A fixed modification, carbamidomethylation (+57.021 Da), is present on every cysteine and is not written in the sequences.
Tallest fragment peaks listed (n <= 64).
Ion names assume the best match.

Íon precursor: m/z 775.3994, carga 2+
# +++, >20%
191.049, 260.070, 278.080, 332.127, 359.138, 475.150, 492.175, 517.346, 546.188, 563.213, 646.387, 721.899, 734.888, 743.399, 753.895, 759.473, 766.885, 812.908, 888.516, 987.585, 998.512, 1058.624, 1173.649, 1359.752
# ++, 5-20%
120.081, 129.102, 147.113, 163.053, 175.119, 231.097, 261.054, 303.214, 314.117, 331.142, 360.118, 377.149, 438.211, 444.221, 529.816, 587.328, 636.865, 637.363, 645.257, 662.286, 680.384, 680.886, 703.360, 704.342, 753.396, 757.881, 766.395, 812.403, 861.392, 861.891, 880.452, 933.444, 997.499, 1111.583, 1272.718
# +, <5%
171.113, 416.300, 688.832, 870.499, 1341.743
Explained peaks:
y10	1173.65
y7	888.52
prec-NH3²⁺	766.89
b1	191.05
y8	987.59
prec-CH4SO²⁺	743.40
y9	1058.62
y12	1359.75
y6	759.47
b5	563.21
y5	646.39
b3-H2O	359.14
b2-H2O	260.07
b4	492.18
b2	278.08
y4	517.35
y12²⁺ isotope	680.89
prec-H2O²⁺	766.40
y12²⁺	680.38
y1-H2O	129.10
b6	662.29
b3	377.15
y1	147.11
y2	303.21
y11	1272.72
y10²⁺	587.33
a1	163.05
y9²⁺	529.82
ET internal	231.10
y11²⁺	636.87
y3	416.30
y7-H2O	870.50
y12-H2O	1341.74
AV internal	171.11
Proposed sequence: (carb)-M(ox)SVDAVEIETLRK [99%]
Mods: carbamylation on the N-terminus and oxidation on M1
Molecular formula: C64H112N18O24S
Calculated monoisotopic mass: 1548.7818 Da
Protein match: General transcription factor II-I (GTF2I, P78347)

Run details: organism=Homo sapiens. Sample conditions: strain: U2OS; treatment: untreated; time: 0 h; extract: His10-SUMO-2 conjugate purification (denaturing). Peptides were produced with trypsin as the protease. Precursors were fragmented using HCD.